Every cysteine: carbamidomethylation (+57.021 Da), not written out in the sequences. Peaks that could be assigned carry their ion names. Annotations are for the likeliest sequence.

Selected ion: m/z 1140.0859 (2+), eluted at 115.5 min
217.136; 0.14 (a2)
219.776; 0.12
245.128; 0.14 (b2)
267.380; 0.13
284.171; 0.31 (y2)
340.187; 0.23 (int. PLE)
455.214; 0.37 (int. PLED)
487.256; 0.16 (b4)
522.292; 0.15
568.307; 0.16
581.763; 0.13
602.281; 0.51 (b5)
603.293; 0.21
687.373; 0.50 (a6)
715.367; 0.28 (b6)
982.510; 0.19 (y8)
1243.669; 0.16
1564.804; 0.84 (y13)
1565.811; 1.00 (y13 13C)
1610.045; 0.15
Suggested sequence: FPLEDIPLDEKEAAQWLHK
Est. probability: 90%
Modified residues: none
Intensity explained: 80%
From protein: 1-acyl-sn-glycerol-3-phosphate acyltransferase gamma (AGPAT3, Q9NRZ7)
Position in protein: 258-276
Precursor neutral mass: 2278.157 Da
Stretches of unproven order: F1-P2, L3-E4, P7-K11, E12-L17, H18-K19

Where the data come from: Origin (species): Homo sapiens. The sample: material: retinal pigment epithelium, organelle-enriched fraction; clinical group: no AMD (Minnesota Grading System stage 1). Digestion protease: trypsin. Data were collected on Orbitrap Fusion Lumos.